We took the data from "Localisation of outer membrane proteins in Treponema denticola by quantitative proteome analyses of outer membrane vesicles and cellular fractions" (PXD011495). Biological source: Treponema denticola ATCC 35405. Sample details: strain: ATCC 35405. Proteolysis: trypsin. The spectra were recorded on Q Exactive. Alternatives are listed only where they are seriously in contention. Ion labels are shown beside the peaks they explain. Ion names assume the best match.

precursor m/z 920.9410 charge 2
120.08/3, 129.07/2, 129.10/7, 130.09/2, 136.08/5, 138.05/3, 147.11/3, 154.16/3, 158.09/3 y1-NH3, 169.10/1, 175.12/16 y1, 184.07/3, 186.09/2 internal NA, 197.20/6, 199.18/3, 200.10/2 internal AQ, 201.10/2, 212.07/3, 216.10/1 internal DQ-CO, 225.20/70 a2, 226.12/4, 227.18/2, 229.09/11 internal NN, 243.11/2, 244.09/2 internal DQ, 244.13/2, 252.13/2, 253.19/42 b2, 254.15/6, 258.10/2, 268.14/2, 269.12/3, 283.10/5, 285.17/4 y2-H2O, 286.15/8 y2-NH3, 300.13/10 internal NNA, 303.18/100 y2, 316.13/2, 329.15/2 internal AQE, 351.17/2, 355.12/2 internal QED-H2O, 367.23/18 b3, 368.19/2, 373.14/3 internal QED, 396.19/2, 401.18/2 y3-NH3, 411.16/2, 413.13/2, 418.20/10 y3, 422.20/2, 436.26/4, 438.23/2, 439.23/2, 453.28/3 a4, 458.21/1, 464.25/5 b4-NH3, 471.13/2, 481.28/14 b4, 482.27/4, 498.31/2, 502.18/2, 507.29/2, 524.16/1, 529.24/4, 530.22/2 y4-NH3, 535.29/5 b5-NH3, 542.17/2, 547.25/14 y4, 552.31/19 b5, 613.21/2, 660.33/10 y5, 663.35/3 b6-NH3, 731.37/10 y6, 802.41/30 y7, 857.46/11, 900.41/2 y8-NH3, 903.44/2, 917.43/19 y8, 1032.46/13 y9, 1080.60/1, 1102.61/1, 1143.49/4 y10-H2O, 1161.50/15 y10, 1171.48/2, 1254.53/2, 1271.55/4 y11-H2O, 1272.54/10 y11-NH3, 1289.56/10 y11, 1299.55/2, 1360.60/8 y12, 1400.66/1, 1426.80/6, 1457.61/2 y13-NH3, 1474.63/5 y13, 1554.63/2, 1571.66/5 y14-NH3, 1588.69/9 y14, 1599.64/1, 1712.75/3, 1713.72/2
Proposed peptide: [Delta:H(2)C(2)]-ILNNAQEDDAAIEDQR [0.80]
Neutral mass: 1839.867 Da